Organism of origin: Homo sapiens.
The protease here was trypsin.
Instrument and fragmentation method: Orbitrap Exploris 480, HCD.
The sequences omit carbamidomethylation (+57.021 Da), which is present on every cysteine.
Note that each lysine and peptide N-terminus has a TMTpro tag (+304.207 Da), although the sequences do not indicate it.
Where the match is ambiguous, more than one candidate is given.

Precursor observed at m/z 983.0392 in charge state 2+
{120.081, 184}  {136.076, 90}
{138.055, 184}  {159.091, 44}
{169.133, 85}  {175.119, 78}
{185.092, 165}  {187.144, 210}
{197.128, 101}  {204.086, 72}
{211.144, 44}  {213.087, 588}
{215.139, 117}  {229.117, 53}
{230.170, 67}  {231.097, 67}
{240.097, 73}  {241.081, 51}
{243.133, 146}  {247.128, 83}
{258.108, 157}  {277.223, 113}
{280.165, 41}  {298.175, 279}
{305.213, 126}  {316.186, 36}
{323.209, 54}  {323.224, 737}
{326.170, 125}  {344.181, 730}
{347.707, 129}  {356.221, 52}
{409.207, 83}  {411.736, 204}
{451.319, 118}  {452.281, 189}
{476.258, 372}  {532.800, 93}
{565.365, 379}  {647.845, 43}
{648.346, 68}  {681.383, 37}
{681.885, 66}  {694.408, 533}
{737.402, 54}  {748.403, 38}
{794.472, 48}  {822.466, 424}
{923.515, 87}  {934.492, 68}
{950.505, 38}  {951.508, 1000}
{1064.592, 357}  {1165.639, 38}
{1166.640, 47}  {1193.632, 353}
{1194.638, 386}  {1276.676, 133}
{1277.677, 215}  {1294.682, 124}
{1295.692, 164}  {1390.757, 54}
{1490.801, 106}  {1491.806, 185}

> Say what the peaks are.
951.508 = b5; 344.181 = y3; 213.087 = internal-PD; 694.408 = b3; 822.466 = b4; 1194.638 = b7 iso1; 565.365 = b2; 1064.592 = b6; 1193.632 = b7; 298.175 = internal-TIT-18; 187.144 = internal-TI-28; 452.281 = b1; 1491.806 = b10-18 iso1; 120.081 = Imm-F; 185.092 = internal-PD-28; 1295.692 = b8 iso1; 258.108 = internal-EQ; 243.133 = internal-LE; 1276.676 = b8-18; 305.213 = cleaved tag; 326.170 = y3-18; 1294.682 = b8; 215.139 = internal-TI; 1490.801 = b10-18; 197.128 = internal-TI-18; 923.515 = a5; 247.128 = y2; 240.097 = internal-EQ-18; 231.097 = internal-ET; 229.117 = y2-18; 794.472 = a4; 1166.640 = a7 iso1; 211.144 = internal-IP; 1165.639 = a7; 316.186 = internal-TIT

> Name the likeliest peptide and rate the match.
FLEQELETITIPDL, firm, 99%

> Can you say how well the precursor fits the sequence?
The m/z calculates to 983.0412, so the error is -2.0 ppm.

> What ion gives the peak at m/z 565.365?
Peak at m/z 565.365, assigned b2: the first 2 residues (FL), charge 1+.

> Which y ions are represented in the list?
y2 and y3.

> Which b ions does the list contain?
b1, b2, b3, b4, b5, b6, b7 and b8.